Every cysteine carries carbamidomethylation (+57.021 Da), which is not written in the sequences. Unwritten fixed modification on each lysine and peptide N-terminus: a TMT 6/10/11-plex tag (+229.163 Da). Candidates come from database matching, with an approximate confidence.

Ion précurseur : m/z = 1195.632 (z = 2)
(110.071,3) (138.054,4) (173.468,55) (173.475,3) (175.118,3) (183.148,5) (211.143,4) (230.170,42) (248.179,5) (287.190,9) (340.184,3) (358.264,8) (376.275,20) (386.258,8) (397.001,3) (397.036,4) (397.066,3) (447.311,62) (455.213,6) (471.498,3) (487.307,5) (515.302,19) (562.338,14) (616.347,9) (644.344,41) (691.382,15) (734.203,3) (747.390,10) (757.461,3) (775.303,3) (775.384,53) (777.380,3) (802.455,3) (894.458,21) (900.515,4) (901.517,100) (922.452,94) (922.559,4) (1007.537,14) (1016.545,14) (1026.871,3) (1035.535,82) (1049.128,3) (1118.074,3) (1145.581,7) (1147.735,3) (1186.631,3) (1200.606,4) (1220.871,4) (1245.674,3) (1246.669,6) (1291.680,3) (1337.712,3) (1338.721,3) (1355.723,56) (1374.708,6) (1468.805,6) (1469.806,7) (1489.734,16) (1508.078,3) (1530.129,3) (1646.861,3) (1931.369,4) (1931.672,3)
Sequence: GVEEMFLPIEDPIEDAK
Confidence: 99%
Mods: only the fixed ones | Elemental formula: C102[13C]8H174N20[15N]2O34S | Theoretical neutral mass: 2389.2493 Da | Bonds covered: 14 of 16
Peak identities: {"y6": 901.517, "b6": 922.452, "b7": 1035.535, "y2": 447.311, "y10": 1355.723, "b5": 775.384, "cleaved tag": 230.170, "b4": 644.344, "a6": 894.458, "y1": 376.275, "b3": 515.302, "b11": 1489.734, "y4": 691.382, "a7": 1007.537, "y3": 562.338, "y7": 1016.545, "a5": 747.390, "b1": 287.190, "a4": 616.347, "b2": 386.258, "a2": 358.264, "y8": 1145.581, "y11 isotope": 1469.806, "int(PIED)": 455.213, "y11": 1468.805, "b10": 1374.708, "a3": 487.307, "int(LP-28)": 183.148, "int(LP)": 211.143, "y10-18 isotope": 1338.721, "precursor-18^2": 1186.631, "int(PIE)": 340.184, "b9": 1245.674, "y10-18": 1337.712}

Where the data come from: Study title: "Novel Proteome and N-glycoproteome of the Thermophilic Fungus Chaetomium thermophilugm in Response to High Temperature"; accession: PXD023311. Sample: Thermochaetoides thermophila. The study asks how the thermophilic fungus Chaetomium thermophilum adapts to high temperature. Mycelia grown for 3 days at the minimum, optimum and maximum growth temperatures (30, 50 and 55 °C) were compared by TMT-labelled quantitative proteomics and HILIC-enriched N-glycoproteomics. Experimental condition: strain: CGMCC 3.17990; material: mycelium; medium: CCM medium; time: 3 days growth; temperature: 30, 50 and 55 °C mixed in one TMT set; fraction: 4. The peptides come from proteins digested with trypsin. Mass spectrometer: Q Exactive Plus. Fragmentation method: HCD.